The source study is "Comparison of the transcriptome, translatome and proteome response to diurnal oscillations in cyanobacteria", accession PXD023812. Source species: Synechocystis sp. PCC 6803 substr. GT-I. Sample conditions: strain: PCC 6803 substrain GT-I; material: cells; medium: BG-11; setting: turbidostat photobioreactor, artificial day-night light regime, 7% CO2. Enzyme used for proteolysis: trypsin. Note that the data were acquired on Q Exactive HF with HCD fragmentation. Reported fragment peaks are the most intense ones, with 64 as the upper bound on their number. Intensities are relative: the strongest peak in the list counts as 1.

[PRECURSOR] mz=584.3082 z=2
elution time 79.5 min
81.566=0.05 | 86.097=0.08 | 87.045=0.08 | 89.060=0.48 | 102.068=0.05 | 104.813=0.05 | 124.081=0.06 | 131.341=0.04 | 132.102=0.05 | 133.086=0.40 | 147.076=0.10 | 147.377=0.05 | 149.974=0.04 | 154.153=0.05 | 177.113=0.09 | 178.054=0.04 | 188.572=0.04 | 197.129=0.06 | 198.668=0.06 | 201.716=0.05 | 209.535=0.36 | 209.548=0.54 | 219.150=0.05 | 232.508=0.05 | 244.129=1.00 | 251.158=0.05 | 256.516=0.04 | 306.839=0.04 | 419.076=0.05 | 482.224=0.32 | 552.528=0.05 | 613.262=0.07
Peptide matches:
- [Gln->pyro-Glu]-QLEQMIVVPQ [probable]
PTMs: cyclisation to pyroglutamate on the N-terminus; Molecular formula: C52H86N12O16S; Mass error: +1.1 ppm; Explained intensity: 36%; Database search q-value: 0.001; Protein match: Slr0602 protein (slr0602, P74748); Residues: 120-129; Taxon: Synechocystis sp.; Measured neutral mass: 1166.602 Da; Residues the ladder does not order: Q1-Q4, I6-V8
Fragment assignments: 147.08 -> y1 +Q, 244.13 -> y2 +P, 482.22 -> b4, 613.26 -> b5 +M, 197.13 -> a2, 86.10 -> L/I immonium